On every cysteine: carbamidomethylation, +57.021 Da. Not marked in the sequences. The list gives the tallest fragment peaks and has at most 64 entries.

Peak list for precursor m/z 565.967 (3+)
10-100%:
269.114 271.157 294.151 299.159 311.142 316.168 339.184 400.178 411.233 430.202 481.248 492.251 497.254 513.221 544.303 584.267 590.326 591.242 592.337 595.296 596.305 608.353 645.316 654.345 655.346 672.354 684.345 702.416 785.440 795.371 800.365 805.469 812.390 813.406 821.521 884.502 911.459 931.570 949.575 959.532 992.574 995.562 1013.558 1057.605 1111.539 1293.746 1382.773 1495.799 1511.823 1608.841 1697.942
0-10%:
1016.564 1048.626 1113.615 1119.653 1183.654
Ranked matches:
1) SPEAQAVEVLQHLM(ox)K [0.99]
Modified residues: oxidation on M14; Source protein: Vitellogenin-A1 (LOC108714181, A0A1L8GLM1); Residues: 305-319; Species: Xenopus laevis; Order taken from the database: A4-Q5, M14-K15
Peak identities: 294.151 y2, 513.221 b5, 544.303 y4, 584.267 b6, 592.337 y10++, 596.305 PEAQAV internal, 608.353 y5-CH4SO, 645.316 b12++, 672.354 y5, 785.440 y6, 795.371 b8-NH3, 812.390 b8, 884.502 y7, 911.459 b9, 1013.558 y8, 1048.626 y9-CH4SO, 1119.653 y10-CH4SO, 1183.654 y10, 1382.773 y12, 1511.823 y13, 1608.841 y14

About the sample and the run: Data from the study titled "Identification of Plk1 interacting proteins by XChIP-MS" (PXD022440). The origin of the sample is Xenopus laevis. The sample: material: chromatin immunoprecipitate from sperm nuclei replicated in egg extract; extract: formaldehyde cross-linked chromatin immunoprecipitation, in-gel tryptic digest. The peptides come from proteins digested with trypsin. Mass spectrometer used: TripleTOF 4600.